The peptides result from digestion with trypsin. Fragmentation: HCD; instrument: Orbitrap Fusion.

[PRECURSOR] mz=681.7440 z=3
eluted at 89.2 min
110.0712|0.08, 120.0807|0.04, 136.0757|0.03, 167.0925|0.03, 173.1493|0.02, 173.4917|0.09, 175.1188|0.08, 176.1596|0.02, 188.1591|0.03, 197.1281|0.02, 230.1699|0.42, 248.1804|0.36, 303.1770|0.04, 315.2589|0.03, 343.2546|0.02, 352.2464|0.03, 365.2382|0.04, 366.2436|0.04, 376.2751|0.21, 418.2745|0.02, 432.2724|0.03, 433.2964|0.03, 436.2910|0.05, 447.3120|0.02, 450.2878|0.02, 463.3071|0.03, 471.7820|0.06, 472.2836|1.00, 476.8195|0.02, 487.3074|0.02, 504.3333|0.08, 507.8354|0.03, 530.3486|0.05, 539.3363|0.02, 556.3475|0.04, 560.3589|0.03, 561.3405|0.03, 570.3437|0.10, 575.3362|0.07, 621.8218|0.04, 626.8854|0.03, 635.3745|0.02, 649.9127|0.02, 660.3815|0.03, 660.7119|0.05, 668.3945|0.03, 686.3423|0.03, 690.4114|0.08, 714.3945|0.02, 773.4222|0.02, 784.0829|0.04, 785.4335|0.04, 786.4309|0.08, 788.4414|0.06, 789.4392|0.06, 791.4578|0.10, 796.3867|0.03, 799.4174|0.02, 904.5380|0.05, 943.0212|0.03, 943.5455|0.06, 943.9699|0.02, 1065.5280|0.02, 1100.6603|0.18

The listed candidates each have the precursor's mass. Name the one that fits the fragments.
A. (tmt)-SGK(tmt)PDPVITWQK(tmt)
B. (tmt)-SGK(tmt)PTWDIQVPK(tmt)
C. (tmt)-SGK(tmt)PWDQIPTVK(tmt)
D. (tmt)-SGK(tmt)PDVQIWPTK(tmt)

(tmt)-SGK(tmt)PDPVITWQK(tmt), labeled A. b and y ions with a match: 10 for A, 2 for B, 2 for C and 5 for D.

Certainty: 99%
Interpreted peaks:
ion	m/z
int(PV)	197.1281
tag ion	230.1699
b3^2	366.2436
y1	376.2751
b5^2	472.2836
y2-17	487.3074
y2	504.3333
b7-18^2	561.3405
b7^2	570.3437
b8^2	626.8854
y3	690.4114
y4	791.4578
y5	904.5380
y7	1100.6603